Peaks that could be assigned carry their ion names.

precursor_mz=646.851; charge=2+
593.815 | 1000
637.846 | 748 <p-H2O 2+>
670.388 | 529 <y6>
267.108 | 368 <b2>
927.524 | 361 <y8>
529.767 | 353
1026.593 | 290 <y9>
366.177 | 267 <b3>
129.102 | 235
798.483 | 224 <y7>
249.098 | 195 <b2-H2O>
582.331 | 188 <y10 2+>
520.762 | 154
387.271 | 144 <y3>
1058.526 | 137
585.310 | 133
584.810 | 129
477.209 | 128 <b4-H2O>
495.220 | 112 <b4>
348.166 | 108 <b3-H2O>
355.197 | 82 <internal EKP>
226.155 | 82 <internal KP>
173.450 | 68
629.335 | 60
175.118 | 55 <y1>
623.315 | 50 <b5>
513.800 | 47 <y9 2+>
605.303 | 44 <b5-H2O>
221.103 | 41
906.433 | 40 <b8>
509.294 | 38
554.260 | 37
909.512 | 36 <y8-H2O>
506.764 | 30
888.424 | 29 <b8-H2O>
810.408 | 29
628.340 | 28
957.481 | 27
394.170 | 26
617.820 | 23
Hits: {"EHVEKPADVLR": "firm, 99%"}
Modifications: none; Matched intensity: 62%; Bond coverage: 7 of 10; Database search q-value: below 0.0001; Protein match: 4-hydroxy-3-methylbut-2-enyl diphosphate reductase (ispH, A0A3E2VFB0); Residues: 603-613; Species: Enterocloster citroniae; Measured neutral mass: 1291.687 Da; Residues the ladder does not order: P6-D8, V9-L10

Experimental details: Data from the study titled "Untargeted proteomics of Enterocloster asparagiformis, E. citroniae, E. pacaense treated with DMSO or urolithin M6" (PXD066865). Sample conditions: material: cell lysate; treatment: vehicle (DMSO); time: 4 h. For digestion, trypsin was used. Measured on Orbitrap Fusion.